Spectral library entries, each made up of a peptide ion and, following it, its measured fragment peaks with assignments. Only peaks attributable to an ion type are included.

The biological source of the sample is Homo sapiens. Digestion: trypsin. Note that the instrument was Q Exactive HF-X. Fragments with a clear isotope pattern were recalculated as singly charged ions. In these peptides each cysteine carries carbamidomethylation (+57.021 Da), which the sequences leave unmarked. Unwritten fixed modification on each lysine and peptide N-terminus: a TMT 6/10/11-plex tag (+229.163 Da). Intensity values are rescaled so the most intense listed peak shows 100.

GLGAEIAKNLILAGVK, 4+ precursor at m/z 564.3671
1312.803 <100> = b9
1425.887 <97> = b10
532.367 <63> = y3
376.277 <49> = y1
1198.760 <48> = b8
1397.892 <38> = a10
603.405 <38> = y4
230.171 <35> = intact tag
716.489 <30> = y5
528.336 <24> = b4
1538.977 <23> = b11
657.378 <22> = b5
1284.808 <18> = a9
543.347 <16> = internal AKN
475.345 <14> = y2
457.299 <13> = b3
429.304 <10> = a3
472.309 <9> = internal KN
1510.978 <8> = a11
656.433 <7> = internal IAKN
542.388 <7> = internal IAK
770.463 <7> = b6
102.055 <6> = imm. E
157.134 <6> = internal IA-CO
1170.767 <6> = a8
841.500 <5> = b7
185.129 <5> = internal IA
629.384 <5> = a5
200.140 <4> = internal NL-CO
1294.790 <4> = b9-H2O
500.341 <4> = a4
400.277 <4> = b2
1180.749 <3> = b8-H2O
829.573 <3> = y6
242.150 <3> = internal LGA
199.181 <3> = internal LI-CO
444.314 <2> = internal KN-CO
228.135 <2> = internal NL
1407.874 <2> = b10-H2O
227.176 <2> = internal LI
585.395 <2> = y4-H2O
287.192 <2> = b1
372.281 <2> = a2
Estimated probability: 99%

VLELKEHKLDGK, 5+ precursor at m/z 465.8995
230.171 <100> = intact tag
1170.753 <83> = b6
110.072 <46> = imm. H
1041.710 <44> = b5
433.298 <35> = y2
1018.669 <33> = y5
1142.755 <26> = a6
548.325 <23> = y3
571.367 <19> = b3
661.410 <19> = y4
1155.728 <17> = y6
1307.813 <15> = b7
329.240 <14> = b1
442.324 <13> = b2
1665.070 <13> = b8
1893.183 <12> = b10
1279.817 <11> = a7
1013.715 <9> = a5
102.055 <8> = imm. E
1642.032 <7> = y8
1284.773 <7> = y7
1997.239 <5> = y11
301.245 <5> = a1
1884.157 <4> = y10
1638.079 <4> = a8 isotope
1637.076 <4> = a8
376.276 <4> = y1
684.451 <3> = b4
487.309 <3> = internal KE
471.350 <3> = internal LK
1756.115 <2> = y9 isotope
543.372 <2> = a3
600.392 <2> = internal ELK
1755.115 <2> = y9
462.499 <2> = precursor-NH3 5+
267.110 <2> = internal EH
1266.763 <2> = y7-H2O
Estimated probability: 99%

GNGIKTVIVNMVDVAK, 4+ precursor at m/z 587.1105
1454.914 <100> = b10
1128.718 <90> = b7
1241.802 <83> = b8
447.314 <66> = y2
1029.649 <46> = b6
661.410 <45> = y4
1340.870 <43> = b9
376.277 <41> = y1
230.171 <36> = intact tag
1100.723 <24> = a7
546.383 <20> = y3
928.600 <20> = b5
1011.638 <20> = b6-H2O
104.053 <15> = imm. M
1585.955 <12> = b11
187.108 <11> = internal VD-CO
1213.807 <11> = a8
1110.706 <9> = b7-H2O
1426.919 <9> = a10
1800.052 <8> = b13
458.258 <7> = b3
760.480 <7> = y5
214.119 <6> = internal VN
215.103 <5> = internal VD
1312.877 <4> = a9
571.341 <4> = b4
1001.654 <4> = a6
Estimated probability: 99%

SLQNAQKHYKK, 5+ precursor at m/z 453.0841
230.171 <100> = intact tag
376.277 <89> = y1
1033.659 <36> = y4
430.288 <28> = b2
896.599 <27> = y3
110.072 <22> = imm. H
1390.917 <22> = y5
317.203 <20> = b1
558.347 <16> = b3
1590.014 <15> = y7
1704.058 <13> = y8
506.997 <10> = y6 3+
1501.952 <10> = y6-NH3
101.071 <10> = imm. Q
1228.741 <10> = b7
733.536 <9> = y2
Estimated probability: 99%

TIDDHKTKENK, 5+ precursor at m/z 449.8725
230.171 <100> = intact tag
110.071 <35> = imm. H
674.358 <30> = b4
1434.929 <28> = y6
376.277 <24> = y1
1077.669 <22> = y5
559.329 <17> = b3
490.320 <11> = y2
331.218 <10> = b1
473.292 <8> = y2-NH3
102.055 <6> = imm. E
619.362 <6> = y3
1571.986 <6> = y7
Estimated probability: 99%

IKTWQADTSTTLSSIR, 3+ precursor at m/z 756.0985
2266.295 <100> = precursor
230.171 <42> = intact tag
175.119 <17> = y1
1301.766 <15> = b7
1115.700 <11> = b5
965.529 <9> = y9
1087.706 <6> = a5
801.562 <5> = b3
343.255 <5> = b1
288.204 <5> = y2
1151.595 <5> = y11
315.260 <5> = a1
700.514 <4> = b2
1673.933 <4> = b11-H2O
1402.814 <4> = b8
1572.884 <3> = b10-H2O
1186.738 <3> = b6
1080.554 <3> = y10
158.093 <3> = y1-NH3
773.567 <3> = a3
864.481 <3> = y8
494.325 <3> = b4 2+
777.448 <3> = y7
1279.652 <3> = y12
1924.037 <2> = y15
112.087 <2> = imm. R-NH3
676.401 <2> = y6
462.268 <2> = y4
Estimated probability: 99%